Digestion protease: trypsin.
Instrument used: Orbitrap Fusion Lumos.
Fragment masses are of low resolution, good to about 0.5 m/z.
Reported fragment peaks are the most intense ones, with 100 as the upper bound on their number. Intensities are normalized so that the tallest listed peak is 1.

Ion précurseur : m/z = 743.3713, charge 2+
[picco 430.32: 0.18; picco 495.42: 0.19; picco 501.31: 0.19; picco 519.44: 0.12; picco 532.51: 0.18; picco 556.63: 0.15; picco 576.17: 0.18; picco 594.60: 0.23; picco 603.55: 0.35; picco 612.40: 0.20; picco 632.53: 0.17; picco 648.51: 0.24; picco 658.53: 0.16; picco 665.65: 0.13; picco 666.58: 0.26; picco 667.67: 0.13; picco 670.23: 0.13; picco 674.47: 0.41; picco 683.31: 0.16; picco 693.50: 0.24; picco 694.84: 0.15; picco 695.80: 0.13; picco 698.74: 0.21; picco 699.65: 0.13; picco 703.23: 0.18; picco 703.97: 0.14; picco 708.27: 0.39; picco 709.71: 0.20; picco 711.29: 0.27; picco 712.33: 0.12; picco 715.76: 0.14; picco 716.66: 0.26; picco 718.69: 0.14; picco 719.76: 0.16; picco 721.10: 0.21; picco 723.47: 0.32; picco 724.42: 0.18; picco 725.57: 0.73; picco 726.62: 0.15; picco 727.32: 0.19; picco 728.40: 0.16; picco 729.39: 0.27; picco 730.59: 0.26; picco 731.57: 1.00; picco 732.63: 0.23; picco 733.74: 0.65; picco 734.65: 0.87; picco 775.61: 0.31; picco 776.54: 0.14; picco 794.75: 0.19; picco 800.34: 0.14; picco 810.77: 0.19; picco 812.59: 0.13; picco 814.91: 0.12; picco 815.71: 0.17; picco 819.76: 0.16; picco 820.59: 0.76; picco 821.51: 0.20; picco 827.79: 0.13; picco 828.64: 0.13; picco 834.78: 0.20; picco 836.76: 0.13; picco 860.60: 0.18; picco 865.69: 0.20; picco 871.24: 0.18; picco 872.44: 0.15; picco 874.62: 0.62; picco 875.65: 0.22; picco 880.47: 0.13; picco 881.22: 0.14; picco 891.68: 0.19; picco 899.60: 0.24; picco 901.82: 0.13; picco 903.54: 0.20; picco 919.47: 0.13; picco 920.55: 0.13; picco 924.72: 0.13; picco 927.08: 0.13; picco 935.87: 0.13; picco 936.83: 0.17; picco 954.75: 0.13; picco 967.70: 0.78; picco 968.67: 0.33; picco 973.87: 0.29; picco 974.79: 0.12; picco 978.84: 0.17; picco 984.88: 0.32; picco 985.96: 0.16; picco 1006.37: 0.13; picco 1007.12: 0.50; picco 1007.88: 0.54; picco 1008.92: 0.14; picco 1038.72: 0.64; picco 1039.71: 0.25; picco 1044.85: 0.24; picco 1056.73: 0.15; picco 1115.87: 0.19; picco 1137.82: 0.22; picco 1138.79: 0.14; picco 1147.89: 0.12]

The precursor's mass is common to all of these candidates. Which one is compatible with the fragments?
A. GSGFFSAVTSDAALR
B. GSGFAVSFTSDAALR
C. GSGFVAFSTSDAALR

Selected: C, GSGFVAFSTSDAALR. Series b and y, matched ions: 7 for A, 8 for B and 10 for C.

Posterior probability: 99%
Annotated peaks:
430.32	b5-H2O or y4
519.44	b6
632.53	y6
648.51	b7-H2O
666.58	b7
667.67	b7 13C
733.74	y7
734.65	prec-H2O^2
820.59	y8
821.51	y8 13C
967.70	y9
968.67	y9 13C
1038.72	y10
1039.71	y10 13C
1056.73	b11
1137.82	y11
1138.79	y11 13C